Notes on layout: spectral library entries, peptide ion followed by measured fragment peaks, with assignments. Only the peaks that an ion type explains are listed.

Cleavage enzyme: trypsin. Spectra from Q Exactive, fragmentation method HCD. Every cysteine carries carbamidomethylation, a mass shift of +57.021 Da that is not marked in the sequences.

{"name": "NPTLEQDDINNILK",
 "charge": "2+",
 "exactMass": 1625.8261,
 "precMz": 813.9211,
 "peaks": [[129.1025,239,"y1-H2O"],[130.0867,153,"y1-NH3"],[147.1132,322,"y1"],[195.0768,296,"b2-NH3"],[212.1027,787,"b2"],[260.1981,270,"y2"],[295.1402,669,"b3-H2O"],[313.1523,292,"b3"],[408.2250,165,"b4-H2O"],[409.2145,119,"b4-NH3"],[441.2337,126,"internal PTLE"],[487.3238,144,"y4"],[601.3622,180,"y5"],[714.4538,165,"y6"],[756.8922,179,"y13++"],[829.4890,201,"y7"],[944.5081,547,"y8"],[1055.5287,397,"y9-NH3"],[1072.5526,330,"y9"],[1183.5913,163,"y10-H2O"],[1184.5919,163,"y10-NH3"],[1201.6141,1000,"y10"],[1314.6819,427,"y11"]]}
Est. probability: 99%

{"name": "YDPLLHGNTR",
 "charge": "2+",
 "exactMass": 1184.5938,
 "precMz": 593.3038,
 "peaks": [[136.0758,660,"imm Y"],[183.1497,320,"internal PL-CO"],[211.1448,407,"internal PL"],[251.1041,222,"a2"],[279.0976,444,"b2"],[292.6485,268,"y5++"],[324.2297,140,"internal PLL"],[349.1912,191,"y6++"],[376.1518,155,"b3"],[405.7322,145,"y7++"],[447.2314,397,"y4"],[454.2597,1000,"y8++"],[584.2894,962,"y5"],[697.3755,627,"y6"],[810.4576,183,"y7"],[907.5131,534,"y8"]]}
Est. probability: 99%